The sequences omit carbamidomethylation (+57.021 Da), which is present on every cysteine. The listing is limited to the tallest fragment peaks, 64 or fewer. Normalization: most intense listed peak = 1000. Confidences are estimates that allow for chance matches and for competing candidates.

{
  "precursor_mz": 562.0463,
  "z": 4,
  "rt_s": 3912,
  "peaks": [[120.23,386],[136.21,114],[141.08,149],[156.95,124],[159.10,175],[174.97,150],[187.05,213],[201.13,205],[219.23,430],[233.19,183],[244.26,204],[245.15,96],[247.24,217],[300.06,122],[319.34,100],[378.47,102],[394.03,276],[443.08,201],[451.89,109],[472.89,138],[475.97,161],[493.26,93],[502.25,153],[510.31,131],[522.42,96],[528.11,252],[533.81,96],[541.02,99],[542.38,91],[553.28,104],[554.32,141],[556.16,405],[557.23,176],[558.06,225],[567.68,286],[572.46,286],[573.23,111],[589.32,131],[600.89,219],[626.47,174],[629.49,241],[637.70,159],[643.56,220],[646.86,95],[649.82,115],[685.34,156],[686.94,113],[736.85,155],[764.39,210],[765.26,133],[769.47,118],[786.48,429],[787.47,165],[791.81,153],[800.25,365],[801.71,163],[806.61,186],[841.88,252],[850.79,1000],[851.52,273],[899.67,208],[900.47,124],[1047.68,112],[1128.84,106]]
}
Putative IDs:
- ADIFVTATGNKDIITIEHMR: 0.99
Modifications: none | Error: -0.5 ppm | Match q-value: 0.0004 | Order not fixed by the main ion series: A1-D2, F4-V5, T8-I13, E17-R20
Identified fragments: 120.23 (F immonium) | 159.10 (a(2)+) | 187.05 (b(2)+) | 300.06 (b(3)+) | 510.31 (y(13)+++) | 554.32 (y(4)-H2O+) | 567.68 (y(15)+++) | 572.46 (y(4)+) | 629.49 (b(6)-H2O+) | 685.34 (y(5)+) | 764.39 (y(13)++) | 769.47 (y(6)-NH3+) | 786.48 (y(6)+) | 787.47 (y(6)+ isotope) | 800.25 (y(14)++) | 850.79 (y(15)++) | 899.67 (y(7)+) | 900.47 (y(7)+ isotope)

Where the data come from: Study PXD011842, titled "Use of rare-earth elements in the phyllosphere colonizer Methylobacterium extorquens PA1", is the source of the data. The material is from Methylorubrum extorquens PA1. Sample conditions: strain: PA1; material: bacterial cells; setting: in planta (Arabidopsis thaliana phyllosphere). Proteins were proteolysed with trypsin. The fragmentation method was HCD, and the measurements were made on Orbitrap Fusion. Low-resolution MS/MS; allow 0.5 m/z on fragment masses.